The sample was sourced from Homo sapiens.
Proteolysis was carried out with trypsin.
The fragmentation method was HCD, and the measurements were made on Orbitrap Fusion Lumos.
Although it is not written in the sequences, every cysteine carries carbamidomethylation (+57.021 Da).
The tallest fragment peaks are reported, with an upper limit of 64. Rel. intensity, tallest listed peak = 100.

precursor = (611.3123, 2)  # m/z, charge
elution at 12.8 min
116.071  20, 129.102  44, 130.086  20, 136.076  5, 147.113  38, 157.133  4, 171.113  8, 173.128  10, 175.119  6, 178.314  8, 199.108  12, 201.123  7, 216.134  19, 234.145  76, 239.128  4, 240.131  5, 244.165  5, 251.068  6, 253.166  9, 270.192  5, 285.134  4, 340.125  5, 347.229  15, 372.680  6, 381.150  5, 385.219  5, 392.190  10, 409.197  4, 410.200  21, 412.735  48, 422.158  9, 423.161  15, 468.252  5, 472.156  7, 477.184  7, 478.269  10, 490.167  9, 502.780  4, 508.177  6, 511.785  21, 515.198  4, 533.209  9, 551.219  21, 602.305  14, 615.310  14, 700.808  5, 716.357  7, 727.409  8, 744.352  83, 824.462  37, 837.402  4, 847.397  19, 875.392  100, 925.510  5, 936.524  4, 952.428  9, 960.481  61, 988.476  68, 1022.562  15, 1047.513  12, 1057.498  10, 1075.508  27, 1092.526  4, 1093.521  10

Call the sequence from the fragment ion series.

The 2+ precursor ion, m/z 611.3123, has neutral mass 1220.610 Da.

The y-ion series, read from the C-terminus, with a start of 19.018 (water plus a proton):
y1 147.113: +128.095 = K
y2 234.145: +87.032 = S
y3 347.229: +113.084 = L/I
y4 478.269: +131.040 = M
y? 837.402: +359.133 = an open gap
y? 952.428: +115.026 = D
From the last y ion to the whole peptide (MH+): 269.19 = maybe L/I + R; order not shown

Beginning at a proton (1.007), read the b ions from the N-terminus:
b2 270.192: +269.185 = maybe L/I + R; order not shown
b3 385.219: +115.027 = D
b5 615.310: +230.091 = maybe E + T, or M + V; order not shown
b6 744.352: +129.042 = E
b7 875.392: +131.040 = M
b8 988.476: +113.084 = L/I
b9 1075.508: +87.032 = S
Remaining mass between the last b ion and MH+ - H2O: 128.10 = K

So far the sequence reads <269.185>D<230.091>EMLSK, with masses in place of the unread parts. Read L as L or I.

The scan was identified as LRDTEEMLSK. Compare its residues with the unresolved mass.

- LR: calculated 269.185, observed 269.185
- TE: calculated 230.090, observed 230.091
The whole peptide comes to 1220.607 Da, against 1220.610 measured.

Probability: 99%
Peak assignments: [(147.113, "y(1)"), (234.145, "y(2)"), (347.229, "y(3)"), (478.269, "y(4)"), (837.402, "y(7)"), (952.428, "y(8)"), (270.192, "b(2)"), (385.219, "b(3)"), (615.310, "b(5)"), (744.352, "b(6)"), (372.680, "b(6)^2+"), (875.392, "b(7)"), (988.476, "b(8)"), (1075.508, "b(9)"), (129.102, "y(1)-H2O"), (130.086, "y(1)-NH3"), (216.134, "y(2)-H2O"), (410.200, "y(7)-H2O^2+"), (253.166, "b(2)-NH3"), (468.252, "b(4)-H2O"), (1057.498, "b(9)-H2O"), (716.357, "a(6)"), (847.397, "a(7)"), (960.481, "a(8)"), (1047.513, "a(9)"), (602.305, "prec-H2O^2+"), (173.128, "internal-LS-CO"), (201.123, "internal-LS")]